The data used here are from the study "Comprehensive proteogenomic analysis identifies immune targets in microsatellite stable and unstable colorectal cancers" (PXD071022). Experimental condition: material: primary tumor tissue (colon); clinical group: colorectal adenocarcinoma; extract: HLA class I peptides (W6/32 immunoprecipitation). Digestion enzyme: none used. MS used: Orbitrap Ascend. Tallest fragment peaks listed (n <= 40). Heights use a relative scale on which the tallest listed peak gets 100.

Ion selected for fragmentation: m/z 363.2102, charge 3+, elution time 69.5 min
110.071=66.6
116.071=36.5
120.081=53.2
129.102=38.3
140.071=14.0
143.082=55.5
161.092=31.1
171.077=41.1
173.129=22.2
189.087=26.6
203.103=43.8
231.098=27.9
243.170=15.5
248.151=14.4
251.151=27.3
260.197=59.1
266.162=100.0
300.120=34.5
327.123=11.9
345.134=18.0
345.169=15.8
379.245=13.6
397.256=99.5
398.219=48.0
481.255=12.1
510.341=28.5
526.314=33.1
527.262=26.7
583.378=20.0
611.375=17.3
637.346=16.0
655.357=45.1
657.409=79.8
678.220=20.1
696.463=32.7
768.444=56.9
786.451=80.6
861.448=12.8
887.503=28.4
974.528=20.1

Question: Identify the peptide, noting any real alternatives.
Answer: ISTEFIHKL
Confidence in the match: 0.99

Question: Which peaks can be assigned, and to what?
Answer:
110.07	H immonium
120.08	F immonium
161.09	internal ST-CO
171.08	internal ST-H2O
173.13	a(2)
189.09	internal ST
203.10	internal TE-CO
231.10	internal TE
243.17	y(2)-NH3
251.15	internal IH
260.20	y(2)
266.16	internal HK
379.25	y(3)-H2O
397.26	y(3)
398.22	internal FIH
510.34	y(4)
526.31	internal FIHK
527.26	internal EFIH
657.41	y(5)
768.44	y(6)-H2O
786.45	y(6)
887.50	y(7)
974.53	y(8)

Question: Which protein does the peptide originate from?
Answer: Mitoguardin 1 (MIGA1, Q8NAN2), residues 260 to 268.

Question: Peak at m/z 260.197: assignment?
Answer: m/z 260.197 is identified as y(2), representing the last 2 residues (KL), charge 1+.

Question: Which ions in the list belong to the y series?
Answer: y2, y3, y4, y5, y6, y7 and y8.